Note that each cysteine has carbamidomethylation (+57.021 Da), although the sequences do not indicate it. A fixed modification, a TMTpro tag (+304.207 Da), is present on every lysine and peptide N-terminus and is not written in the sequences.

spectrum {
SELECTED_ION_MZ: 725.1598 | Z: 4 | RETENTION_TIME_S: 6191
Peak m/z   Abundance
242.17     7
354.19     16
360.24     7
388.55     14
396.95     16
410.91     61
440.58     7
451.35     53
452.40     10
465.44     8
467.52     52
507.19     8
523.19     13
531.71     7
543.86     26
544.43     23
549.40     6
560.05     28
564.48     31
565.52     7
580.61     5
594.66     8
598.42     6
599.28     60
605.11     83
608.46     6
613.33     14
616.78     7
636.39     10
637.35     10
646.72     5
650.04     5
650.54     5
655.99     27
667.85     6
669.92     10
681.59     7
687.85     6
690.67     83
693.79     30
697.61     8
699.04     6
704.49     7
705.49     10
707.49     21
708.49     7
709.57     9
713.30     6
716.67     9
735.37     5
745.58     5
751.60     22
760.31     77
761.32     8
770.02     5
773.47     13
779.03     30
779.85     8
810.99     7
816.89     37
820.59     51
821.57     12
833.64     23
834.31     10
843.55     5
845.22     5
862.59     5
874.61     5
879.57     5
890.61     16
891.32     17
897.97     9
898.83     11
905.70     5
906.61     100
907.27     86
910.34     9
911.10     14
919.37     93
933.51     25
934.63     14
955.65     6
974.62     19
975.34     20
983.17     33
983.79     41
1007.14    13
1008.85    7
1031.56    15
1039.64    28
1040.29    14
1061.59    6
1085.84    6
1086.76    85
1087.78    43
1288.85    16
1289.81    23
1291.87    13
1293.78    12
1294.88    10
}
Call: CQNILQGNFKPDFYLK - 99%
PTMs: only the fixed ones; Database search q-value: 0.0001; Protein match: Cytokine-like nuclear factor N-PAC (Glyr1, Q922P9); Position in protein: 479-494; Residues the ladder does not order: Q2-N3, P11-D12, F13-Y14
Fragment matches:
451.35  y1
452.40  y1 M+1
465.44  b1
543.86  y6^2
564.48  y2
565.52  y2 M+1
613.33  y10^3
655.99  y11^3
681.59  b9-H2O^2
690.67  b9^2
693.79  y12^3
707.49  b3
708.49  b3 M+1
709.57  y3-H2O
760.31  y7^2
820.59  b4
821.57  b4 M+1
833.64  y8^2
874.61  y4
890.61  y9^2
906.61  b10^2
919.37  y10^2
933.51  b5
934.63  b5 M+1
983.17  y11^2
1039.64  y12^2
1061.59  b6
1086.76  y6
1087.78  y6 M+1

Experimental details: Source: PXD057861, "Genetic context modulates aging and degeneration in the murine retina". Sampled organism(s): Mus musculus. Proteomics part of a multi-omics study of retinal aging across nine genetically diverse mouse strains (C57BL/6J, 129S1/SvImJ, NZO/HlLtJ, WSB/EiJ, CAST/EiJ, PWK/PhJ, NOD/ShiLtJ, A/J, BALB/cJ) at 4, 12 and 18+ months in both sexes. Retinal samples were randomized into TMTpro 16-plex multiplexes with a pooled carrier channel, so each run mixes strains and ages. Proteins were subjected to digestion with trypsin. Note that the data were acquired on Orbitrap Eclipse with CID fragmentation. Fragment masses are of low resolution, good to about 0.5 m/z.